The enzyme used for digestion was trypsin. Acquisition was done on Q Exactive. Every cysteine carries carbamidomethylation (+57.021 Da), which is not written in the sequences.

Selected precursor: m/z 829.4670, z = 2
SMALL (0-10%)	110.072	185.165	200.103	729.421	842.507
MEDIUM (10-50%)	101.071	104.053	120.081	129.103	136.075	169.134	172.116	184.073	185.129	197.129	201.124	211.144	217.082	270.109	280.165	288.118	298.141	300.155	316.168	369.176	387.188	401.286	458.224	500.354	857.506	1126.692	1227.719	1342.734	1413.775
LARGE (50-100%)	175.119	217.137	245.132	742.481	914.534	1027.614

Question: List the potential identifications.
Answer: MLADTVLGDLEVLLR (99%)

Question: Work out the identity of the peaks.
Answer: 104.053 [Imm-M]; 175.119 [y(1)]; 185.129 [int LA]; 201.124 [int TV]; 217.082 [int DT]; 217.137 [a(2)]; 245.132 [b(2)]; 270.109 [int ADT-18]; 288.118 [int ADT]; 300.155 [int LAD]; 316.168 [b(3)]; 387.188 [int ADTV]; 401.286 [y(3)]; 500.354 [y(4)]; 742.481 [y(6)]; 857.506 [y(7)]; 914.534 [y(8)]; 1027.614 [y(9)]; 1126.692 [y(10)]; 1227.719 [y(11)]; 1342.734 [y(12)]; 1413.775 [y(13)]

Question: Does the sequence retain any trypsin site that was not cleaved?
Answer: It has none.

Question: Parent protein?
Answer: Dynein heavy chain, cytoplasmic (ro-1, P45443), residues 1829 to 1843.

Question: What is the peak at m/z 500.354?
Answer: Assignment for m/z 500.354: y(4), i.e. the last 4 residues (VLLR), charge 1+.